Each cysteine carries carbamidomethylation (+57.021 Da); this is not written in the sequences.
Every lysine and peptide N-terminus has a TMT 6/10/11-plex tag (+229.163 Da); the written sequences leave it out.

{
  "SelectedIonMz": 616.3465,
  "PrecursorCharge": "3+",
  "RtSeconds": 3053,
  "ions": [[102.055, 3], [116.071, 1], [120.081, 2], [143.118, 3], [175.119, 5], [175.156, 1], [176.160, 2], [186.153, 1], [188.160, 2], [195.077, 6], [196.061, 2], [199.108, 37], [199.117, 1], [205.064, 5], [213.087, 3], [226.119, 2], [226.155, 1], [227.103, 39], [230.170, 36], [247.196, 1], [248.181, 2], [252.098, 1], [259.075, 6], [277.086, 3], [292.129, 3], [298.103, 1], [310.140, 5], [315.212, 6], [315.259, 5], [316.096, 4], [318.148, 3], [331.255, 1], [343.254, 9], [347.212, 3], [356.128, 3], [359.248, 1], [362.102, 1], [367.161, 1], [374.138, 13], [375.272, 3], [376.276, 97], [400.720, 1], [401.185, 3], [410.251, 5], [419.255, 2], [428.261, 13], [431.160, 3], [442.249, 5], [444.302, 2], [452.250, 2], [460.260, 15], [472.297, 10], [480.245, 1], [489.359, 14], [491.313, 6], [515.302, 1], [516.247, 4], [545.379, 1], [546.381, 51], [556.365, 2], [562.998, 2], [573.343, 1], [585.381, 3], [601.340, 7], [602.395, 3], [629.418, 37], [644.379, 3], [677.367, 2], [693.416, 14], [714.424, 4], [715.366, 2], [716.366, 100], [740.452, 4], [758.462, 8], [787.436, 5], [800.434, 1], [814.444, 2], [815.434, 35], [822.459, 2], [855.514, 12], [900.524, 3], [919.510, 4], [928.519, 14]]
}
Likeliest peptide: LEEDVLPEM(+15.99)GIK (near certain, 99%)
Modified residues: oxidation on M9; Chemical formula: C76[13C]8H141N15[15N]2O26S; Theoretical neutral mass: 1846.0163 Da; Precursor error: +0.7 ppm; Share of listed intensity explained: 84%; Bond coverage: 11 of 11; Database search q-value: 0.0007; Taxon: Mus musculus; Stretches of unproven order: none
Peaks accounted for: 376.276 = y1, 489.359 = y2, 546.381 = y3, 693.416 = y4, 347.212 = y4^2, 822.459 = y5, 919.510 = y6, 460.260 = y6^2, 343.254 = b1, 472.297 = b2, 601.340 = b3, 716.366 = b4, 815.434 = b5, 928.519 = b6, 359.248 = y1-NH3, 629.418 = y4-CH4SO, 315.212 = y4-CH4SO^2, 758.462 = y5-CH4SO, 855.514 = y6-CH4SO, 428.261 = y6-CH4SO^2, 315.259 = a1, 444.302 = a2, 573.343 = a3, 787.436 = a5, 900.524 = a6, 199.108 = int. PE-CO, 205.064 = int. M(+15.99)G, 227.103 = int. PE, 259.075 = int. EM(+15.99)-H2O, 277.086 = int. EM(+15.99), 318.148 = int. M(+15.99)GI, 356.128 = int. PEM(+15.99)-H2O, 374.138 = int. PEM(+15.99), 431.160 = int. PEM(+15.99)G, 102.055 = Imm-E, 230.170 = tag ion

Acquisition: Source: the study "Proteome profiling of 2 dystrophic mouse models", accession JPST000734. Sample origin: Mus musculus. Conditions of this sample: strain: C57BL/6 background; material: tibialis anterior muscle; health: mixed: healthy and Duchenne muscular dystrophy models; time: 16 weeks of age; multiplexed genotypes: wild type, mdx, mdx52 (3 mice each); fraction: IEF fraction 19. The proteins had been digested by trypsin. The instrument in this experiment was Q Exactive; ions were fragmented by HCD.